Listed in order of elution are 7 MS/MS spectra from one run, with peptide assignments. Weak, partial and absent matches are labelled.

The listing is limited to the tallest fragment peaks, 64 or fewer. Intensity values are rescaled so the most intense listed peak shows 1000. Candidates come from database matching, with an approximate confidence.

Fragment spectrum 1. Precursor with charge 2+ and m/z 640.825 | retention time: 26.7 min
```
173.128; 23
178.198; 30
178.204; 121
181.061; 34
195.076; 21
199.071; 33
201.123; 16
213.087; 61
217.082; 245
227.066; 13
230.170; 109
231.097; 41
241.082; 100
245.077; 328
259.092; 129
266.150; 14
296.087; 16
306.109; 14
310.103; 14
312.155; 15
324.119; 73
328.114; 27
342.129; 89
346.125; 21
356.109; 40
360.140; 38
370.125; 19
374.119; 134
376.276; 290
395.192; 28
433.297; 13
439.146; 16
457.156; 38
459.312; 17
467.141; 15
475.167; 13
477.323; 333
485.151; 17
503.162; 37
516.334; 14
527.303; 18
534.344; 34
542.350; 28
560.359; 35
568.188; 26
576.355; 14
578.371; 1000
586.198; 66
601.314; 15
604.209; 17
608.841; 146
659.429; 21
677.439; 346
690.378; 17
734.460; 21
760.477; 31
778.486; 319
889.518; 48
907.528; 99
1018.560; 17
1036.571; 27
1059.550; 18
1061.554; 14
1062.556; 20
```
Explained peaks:
  376.276 y1
  477.323 y2
  578.371 y3
  677.439 y4
  778.486 y5
  907.528 y6
  1036.571 y7
  245.077 b2
  374.119 b3
  503.162 b4
  604.209 b5
  459.312 y2-H2O
  560.359 y3-H2O
  659.429 y4-H2O
  760.477 y5-H2O
  889.518 y6-H2O
  1018.560 y7-H2O
  227.066 b2-H2O
  356.109 b3-H2O
  485.151 b4-H2O
  586.198 b5-H2O
  217.082 a2
  346.125 a3
  475.167 a4
  173.128 int. TV-CO
  201.123 int. TV
  213.087 int. ET-H2O
  231.097 int. ET
  241.082 int. EE-H2O
  259.092 int. EE
  342.129 int. EET-H2O
  360.140 int. EET
  230.170 whole tag
Possible peptides: {"DEEETVTTK(+229.16)": "confident"}
Monoisotopic mass: 1279.6346 Da | Bond coverage: 7 of 8 | Protein's organism: Mus musculus

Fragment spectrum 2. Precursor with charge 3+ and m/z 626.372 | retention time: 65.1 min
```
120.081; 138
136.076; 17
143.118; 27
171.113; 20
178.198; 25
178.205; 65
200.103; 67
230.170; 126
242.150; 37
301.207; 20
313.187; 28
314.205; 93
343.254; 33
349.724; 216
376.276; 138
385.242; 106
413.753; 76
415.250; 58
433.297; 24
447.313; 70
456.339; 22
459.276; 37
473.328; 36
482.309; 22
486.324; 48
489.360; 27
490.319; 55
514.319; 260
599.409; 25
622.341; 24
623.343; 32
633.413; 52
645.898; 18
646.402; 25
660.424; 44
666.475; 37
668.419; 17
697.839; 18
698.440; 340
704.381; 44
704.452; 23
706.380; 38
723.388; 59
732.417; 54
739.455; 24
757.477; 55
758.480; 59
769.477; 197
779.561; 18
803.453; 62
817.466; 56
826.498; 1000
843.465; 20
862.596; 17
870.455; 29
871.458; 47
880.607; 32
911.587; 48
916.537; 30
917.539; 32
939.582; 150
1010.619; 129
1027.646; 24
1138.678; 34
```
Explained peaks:
  376.276 y1
  447.313 y2
  633.413 y4
  704.452 y5
  343.254 b1
  456.339 b2
  732.417 b4
  803.453 b5
  916.537 b6
  668.419 b4-CH4SO
  739.455 b5-CH4SO
  230.170 whole tag
  917.539 b6 M+1
Possible peptides: {"(+229.16)-IIM(+15.99)EAIQQASVAK(+229.16) at M+1": "probable"}
Monoisotopic mass: 1875.0905 Da | Bond coverage: 9 of 12 | Protein's organism: Mus musculus

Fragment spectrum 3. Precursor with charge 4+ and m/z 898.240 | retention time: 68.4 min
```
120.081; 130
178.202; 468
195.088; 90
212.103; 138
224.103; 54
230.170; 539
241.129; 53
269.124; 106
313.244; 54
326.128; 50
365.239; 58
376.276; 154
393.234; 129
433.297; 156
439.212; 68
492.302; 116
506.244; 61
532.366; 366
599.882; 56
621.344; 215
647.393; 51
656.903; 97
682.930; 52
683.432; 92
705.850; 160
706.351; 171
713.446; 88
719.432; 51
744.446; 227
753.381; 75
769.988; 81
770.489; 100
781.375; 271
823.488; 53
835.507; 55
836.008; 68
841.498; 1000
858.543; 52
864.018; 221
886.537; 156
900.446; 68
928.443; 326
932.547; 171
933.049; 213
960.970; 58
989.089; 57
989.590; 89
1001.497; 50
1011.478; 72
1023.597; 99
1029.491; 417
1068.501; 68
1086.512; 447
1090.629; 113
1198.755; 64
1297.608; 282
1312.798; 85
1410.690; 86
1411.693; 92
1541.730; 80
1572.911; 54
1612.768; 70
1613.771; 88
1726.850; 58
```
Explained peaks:
  376.276 y1
  433.297 y2
  532.366 y3
  647.393 y4
  744.446 y5
  841.498 y6
  1198.755 y7
  599.882 y7^2
  1312.798 y8
  656.903 y8^2
  713.446 y9^2
  769.988 y10^2
  835.507 y11^2
  864.018 y12^2
  932.547 y13^2
  989.089 y14^2
  393.234 b1
  492.302 b2
  621.344 b3
  781.375 b4
  928.443 b5
  1029.491 b6
  1086.512 b7
  1297.608 b9
  1410.690 b10
  1541.730 b11
  1612.768 b12
  823.488 y6-H2O
  1011.478 b6-H2O
  1068.501 b7-H2O
  365.239 a1
  753.381 a4
  900.446 a5
  1001.497 a6
  195.088 int. HG
  212.103 int. PN
  269.124 int. GPN
  326.128 int. HGM
  439.212 int. LHGM
  120.081 F immonium
  230.170 whole tag
  770.489 y10^2 M+1
  836.008 y11^2 M+1
  933.049 y13^2 M+1
  989.590 y14^2 M+1
  1411.693 b10 M+1
  1613.771 b12 M+1
Possible peptides: {"(+229.16)-YVEC(+57.02)FTGPNIMALHGMLINK(+229.16)PPDVGK(+229.16) at M+1": "confident"}
Monoisotopic mass: 3587.9275 Da | Bond coverage: 24 of 25 | Protein's organism: Mus musculus

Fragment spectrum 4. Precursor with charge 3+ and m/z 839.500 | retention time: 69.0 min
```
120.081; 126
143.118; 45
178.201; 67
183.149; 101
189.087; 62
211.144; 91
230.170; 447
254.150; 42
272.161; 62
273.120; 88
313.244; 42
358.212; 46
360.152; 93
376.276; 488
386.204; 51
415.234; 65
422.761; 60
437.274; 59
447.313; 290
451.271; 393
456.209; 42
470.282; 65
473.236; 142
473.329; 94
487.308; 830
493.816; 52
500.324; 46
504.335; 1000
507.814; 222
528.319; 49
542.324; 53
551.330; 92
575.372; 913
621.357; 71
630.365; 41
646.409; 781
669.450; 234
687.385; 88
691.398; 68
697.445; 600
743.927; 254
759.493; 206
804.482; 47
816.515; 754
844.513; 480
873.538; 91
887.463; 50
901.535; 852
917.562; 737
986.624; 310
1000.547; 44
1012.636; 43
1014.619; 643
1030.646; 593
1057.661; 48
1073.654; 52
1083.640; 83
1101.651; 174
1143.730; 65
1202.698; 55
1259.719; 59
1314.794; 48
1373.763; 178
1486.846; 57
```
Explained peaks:
  376.276 y1
  447.313 y2
  504.335 y3
  575.372 y4
  646.409 y5
  759.493 y6
  816.515 y7
  917.562 y8
  1030.646 y9
  1143.730 y10
  1314.794 y12
  487.308 b2
  697.445 b4
  844.513 b5
  422.761 b5^2
  901.535 b6
  451.271 b6^2
  1014.619 b7
  507.814 b7^2
  1101.651 b8
  551.330 b8^2
  1202.698 b9
  1259.719 b10
  630.365 b10^2
  1373.763 b11
  687.385 b11^2
  1486.846 b12
  743.927 b12^2
  1012.636 y9-H2O
  470.282 b2-NH3
  1083.640 b8-H2O
  542.324 b8-H2O^2
  621.357 b10-H2O^2
  669.450 a4
  873.538 a6
  986.624 a7
  1073.654 a8
  183.149 int. PL-CO
  189.087 int. ST
  211.144 int. PL
  254.150 int. ITG-H2O
  272.161 int. ITG
  273.120 int. TGN
  358.212 int. PLF
  360.152 int. STGN
  386.204 int. TGNI
  415.234 int. PLFG
  528.319 int. PLFGI
  120.081 F immonium
  230.170 whole tag
Possible peptides: {"K(+229.16)EPLFGISTGNIITGLAAGAK(+229.16)": "probable"}
Monoisotopic mass: 2515.4780 Da | Bond coverage: 18 of 20 | Protein's organism: Mus musculus

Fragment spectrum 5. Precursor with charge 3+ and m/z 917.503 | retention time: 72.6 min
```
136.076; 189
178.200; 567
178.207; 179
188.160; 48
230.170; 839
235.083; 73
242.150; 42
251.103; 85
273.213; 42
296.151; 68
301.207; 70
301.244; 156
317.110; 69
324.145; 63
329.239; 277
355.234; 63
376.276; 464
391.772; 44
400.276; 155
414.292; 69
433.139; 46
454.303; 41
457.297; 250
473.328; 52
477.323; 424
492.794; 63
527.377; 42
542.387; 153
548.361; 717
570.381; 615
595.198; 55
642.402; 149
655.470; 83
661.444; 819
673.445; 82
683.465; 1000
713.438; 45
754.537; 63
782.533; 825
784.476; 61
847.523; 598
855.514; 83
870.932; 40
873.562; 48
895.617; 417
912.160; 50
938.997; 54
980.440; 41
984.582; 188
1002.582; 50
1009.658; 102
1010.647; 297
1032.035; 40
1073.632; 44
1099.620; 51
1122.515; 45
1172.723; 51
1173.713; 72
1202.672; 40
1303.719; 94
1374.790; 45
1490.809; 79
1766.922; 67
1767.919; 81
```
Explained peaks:
  376.276 y1
  477.323 y2
  548.361 y3
  661.444 y4
  847.523 y5
  984.582 y6
  492.794 y6^2
  870.932 y12^2
  329.239 b1
  400.276 b2
  457.297 b3
  570.381 b4
  683.465 b5
  782.533 b6
  895.617 b7
  1010.647 b8
  1173.713 b9
  1374.790 b11
  1766.922 b14
  301.244 a1
  542.387 a4
  655.470 a5
  754.537 a6
  242.150 int. AGL
  251.103 int. YS
  296.151 int. HW-CO
  317.110 int. SND
  324.145 int. HW
  355.234 int. AGLL
  136.076 Y immonium
  230.170 whole tag
  1767.919 b14 M+1
Possible peptides: {"(+229.16)-VAGLLVLN(+0.98)YSNDYNHWLATK(+229.16)": "likely", "(+229.16)-VAGLLVLNYSNDYN(+0.98)HWLATK(+229.16)": "unlikely", "(+229.16)-VAGLLVLNYSN(+0.98)DYNHWLATK(+229.16)": "unlikely"}
Protein's organism: Mus musculus

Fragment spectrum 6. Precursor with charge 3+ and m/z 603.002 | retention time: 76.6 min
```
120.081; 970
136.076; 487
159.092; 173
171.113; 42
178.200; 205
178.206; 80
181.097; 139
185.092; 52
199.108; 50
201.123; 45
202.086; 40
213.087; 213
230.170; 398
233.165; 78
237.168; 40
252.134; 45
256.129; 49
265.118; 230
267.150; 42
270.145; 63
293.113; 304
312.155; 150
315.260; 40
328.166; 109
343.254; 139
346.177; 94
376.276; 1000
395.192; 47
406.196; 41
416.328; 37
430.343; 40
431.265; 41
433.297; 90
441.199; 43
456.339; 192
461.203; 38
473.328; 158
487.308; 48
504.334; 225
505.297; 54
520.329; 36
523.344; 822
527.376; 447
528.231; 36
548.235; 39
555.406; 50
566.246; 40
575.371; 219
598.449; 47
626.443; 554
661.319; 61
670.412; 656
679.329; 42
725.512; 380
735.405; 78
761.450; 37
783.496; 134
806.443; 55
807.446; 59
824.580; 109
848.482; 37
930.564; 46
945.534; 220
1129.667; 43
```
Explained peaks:
  376.276 y1
  523.344 y2
  670.412 y3
  783.496 y4
  930.564 y5
  293.113 b2
  406.196 b3
  679.329 b6
  661.319 b6-H2O
  265.118 a2
  171.113 int. PT-CO
  181.097 int. PT-H2O
  199.108 int. PT
  201.123 int. IS
  328.166 int. PTF-H2O
  346.177 int. PTF
  120.081 F immonium
  136.076 Y immonium
  230.170 whole tag
Possible peptides: {"YEISSVPTFLFFK(+229.16)": "confident"}
Monoisotopic mass: 1805.9807 Da | Bond coverage: 8 of 12 | Protein's organism: Mus musculus

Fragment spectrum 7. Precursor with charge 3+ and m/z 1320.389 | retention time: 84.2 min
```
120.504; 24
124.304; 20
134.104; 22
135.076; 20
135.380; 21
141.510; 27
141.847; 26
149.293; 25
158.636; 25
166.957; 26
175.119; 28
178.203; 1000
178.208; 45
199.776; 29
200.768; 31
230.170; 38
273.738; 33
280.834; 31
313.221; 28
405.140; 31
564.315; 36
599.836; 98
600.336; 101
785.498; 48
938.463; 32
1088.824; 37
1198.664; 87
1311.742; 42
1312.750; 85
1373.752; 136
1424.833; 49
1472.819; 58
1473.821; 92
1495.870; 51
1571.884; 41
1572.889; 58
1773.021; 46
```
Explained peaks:
  175.119 y1
  1373.752 y14
  1472.819 y15
  1571.884 y16
  785.498 b5
  1198.664 b10
  1311.742 b11
  1424.833 b12
  1495.870 b13
  230.170 whole tag
  1312.750 b11 M+1
  1473.821 y15 M+1
  1572.889 y16 M+1
Possible peptides: {"(+229.16)-SLLELGGNNAIIAFEDADLSLVVPSVLFAAVGTAGQR at M+2": "probable"}
Monoisotopic mass: 3956.1462 Da | Bond coverage: 9 of 36 | Protein's organism: Mus musculus

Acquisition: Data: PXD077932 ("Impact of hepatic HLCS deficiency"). Sample: Mus musculus. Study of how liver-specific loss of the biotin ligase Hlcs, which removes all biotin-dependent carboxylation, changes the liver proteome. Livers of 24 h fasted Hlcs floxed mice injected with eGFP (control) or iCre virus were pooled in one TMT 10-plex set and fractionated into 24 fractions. Conditions of this sample: run type: fraction series; material: liver; genotype: Hlcs floxed; time: 24 h fasted; tmt mix: eGFP-injected control and iCre-injected Hlcs liver knockout; fraction: 12. Cleaved with trypsin. Acquired on Orbitrap Fusion Lumos with HCD.